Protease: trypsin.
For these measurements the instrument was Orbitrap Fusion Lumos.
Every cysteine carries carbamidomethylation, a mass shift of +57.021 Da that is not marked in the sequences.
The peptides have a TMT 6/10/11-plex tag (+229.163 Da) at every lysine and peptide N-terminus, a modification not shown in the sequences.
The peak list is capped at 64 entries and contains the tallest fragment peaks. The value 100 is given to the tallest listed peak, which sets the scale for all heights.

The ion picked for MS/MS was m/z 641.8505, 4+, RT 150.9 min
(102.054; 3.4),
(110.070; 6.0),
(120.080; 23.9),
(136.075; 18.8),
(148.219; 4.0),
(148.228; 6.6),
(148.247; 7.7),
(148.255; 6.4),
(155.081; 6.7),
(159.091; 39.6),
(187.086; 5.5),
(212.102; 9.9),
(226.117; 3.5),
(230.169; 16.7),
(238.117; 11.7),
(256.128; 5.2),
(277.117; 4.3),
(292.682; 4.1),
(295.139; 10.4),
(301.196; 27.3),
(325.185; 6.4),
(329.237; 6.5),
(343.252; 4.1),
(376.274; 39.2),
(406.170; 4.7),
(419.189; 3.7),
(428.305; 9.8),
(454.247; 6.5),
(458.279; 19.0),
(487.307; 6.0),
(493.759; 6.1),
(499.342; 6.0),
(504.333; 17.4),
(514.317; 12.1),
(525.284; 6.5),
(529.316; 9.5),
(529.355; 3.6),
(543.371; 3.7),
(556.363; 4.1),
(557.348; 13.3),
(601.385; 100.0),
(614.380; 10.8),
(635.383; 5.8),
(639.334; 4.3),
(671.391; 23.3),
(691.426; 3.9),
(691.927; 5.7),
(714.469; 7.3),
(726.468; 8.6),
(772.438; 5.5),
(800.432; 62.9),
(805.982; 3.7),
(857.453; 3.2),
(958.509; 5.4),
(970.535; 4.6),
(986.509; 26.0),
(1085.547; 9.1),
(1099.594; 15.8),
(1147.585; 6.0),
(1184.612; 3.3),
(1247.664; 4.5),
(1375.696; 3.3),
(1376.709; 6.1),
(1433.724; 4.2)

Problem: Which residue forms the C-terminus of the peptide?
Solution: Lysine [K].

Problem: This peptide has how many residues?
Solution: Its length is 19 residues.

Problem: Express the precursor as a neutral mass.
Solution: Evaluating 4 × (m/z − 1.00728) gives 2563.373 Da.

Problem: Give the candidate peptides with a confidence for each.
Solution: VVAGDEWLFEGPGTYIPQK (0.99)

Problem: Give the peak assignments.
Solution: 102.054 -> imm(E), 120.080 -> imm(F), 136.075 -> imm(Y), 155.081 -> GP internal, 159.091 -> imm(W), 212.102 -> GPG internal, 226.117 -> PQ internal, 230.169 -> intact tag, 238.117 -> PGT-H2O internal, 256.128 -> PGT internal, 277.117 -> FE internal, 292.682 -> y3-NH3++, 301.196 -> y3++, 329.237 -> b1, 376.274 -> y1, 419.189 -> PGTY internal, 428.305 -> b2, 487.307 -> y2-NH3, 499.342 -> b3, 504.333 -> y2, 556.363 -> b4, 601.385 -> y3, 671.391 -> b5, 714.469 -> y4, 772.438 -> a6, 800.432 -> b6, 986.509 -> b7, 1099.594 -> b8, 1375.696 -> b10

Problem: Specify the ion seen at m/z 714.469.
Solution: m/z 714.469 represents y4, namely the last 4 residues (IPQK), charge 1+.

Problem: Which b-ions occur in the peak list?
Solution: b1, b2, b3, b4, b5, b6, b7, b8 and b10.

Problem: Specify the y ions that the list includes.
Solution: y1, y2, y3 and y4.

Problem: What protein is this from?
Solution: Major vault protein (MVP, A0ABI7ZBV4), residues 137 to 155 (other genes whose proteins hold it: 1).